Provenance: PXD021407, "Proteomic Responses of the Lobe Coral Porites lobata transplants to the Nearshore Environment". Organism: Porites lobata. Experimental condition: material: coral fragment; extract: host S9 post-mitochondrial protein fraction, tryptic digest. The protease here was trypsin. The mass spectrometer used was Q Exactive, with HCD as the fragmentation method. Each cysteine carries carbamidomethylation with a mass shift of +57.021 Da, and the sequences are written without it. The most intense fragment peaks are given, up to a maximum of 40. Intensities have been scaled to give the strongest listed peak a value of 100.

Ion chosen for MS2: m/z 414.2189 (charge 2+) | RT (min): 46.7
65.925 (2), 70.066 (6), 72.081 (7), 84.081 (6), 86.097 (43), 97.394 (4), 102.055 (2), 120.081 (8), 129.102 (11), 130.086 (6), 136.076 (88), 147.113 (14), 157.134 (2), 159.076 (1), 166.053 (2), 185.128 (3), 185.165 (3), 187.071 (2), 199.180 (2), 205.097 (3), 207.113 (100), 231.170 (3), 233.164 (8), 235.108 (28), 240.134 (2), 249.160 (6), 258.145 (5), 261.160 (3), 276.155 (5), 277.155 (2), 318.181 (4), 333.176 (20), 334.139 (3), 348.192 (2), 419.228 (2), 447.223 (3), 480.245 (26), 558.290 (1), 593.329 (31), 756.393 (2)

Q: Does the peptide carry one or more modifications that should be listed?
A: No.

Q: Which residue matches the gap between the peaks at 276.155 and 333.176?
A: The residue mass of glycine (G) is 57.021, which matches the gap of 57.021.

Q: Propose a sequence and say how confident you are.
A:
#1 AYLFGEK [near certain]

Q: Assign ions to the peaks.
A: a2 at 207.113; Imm-Y at 136.076; Imm-L/I at 86.097; y5 at 593.329; b2 at 235.108; y4 at 480.245; y3 at 333.176; y1 at 147.113; y1-H2O at 129.102; Imm-F at 120.081; internal LF-CO at 233.164; y1-NH3 at 130.086; Imm-K-NH3 at 84.081; internal YL-CO at 249.160; y2-H2O at 258.145; y2 at 276.155; internal LFG at 318.181; internal LF at 261.160; internal FGE at 334.139; internal FG at 205.097; internal LFGE at 447.223; Imm-E at 102.055; internal GE at 187.071; internal YL at 277.155; y6 at 756.393; b3 at 348.192; internal GE-CO at 159.076

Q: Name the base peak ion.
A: m/z 207.113 is identified as a2, representing the first 2 residues (AY), charge 1+, minus CO.

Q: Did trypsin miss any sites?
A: None were missed.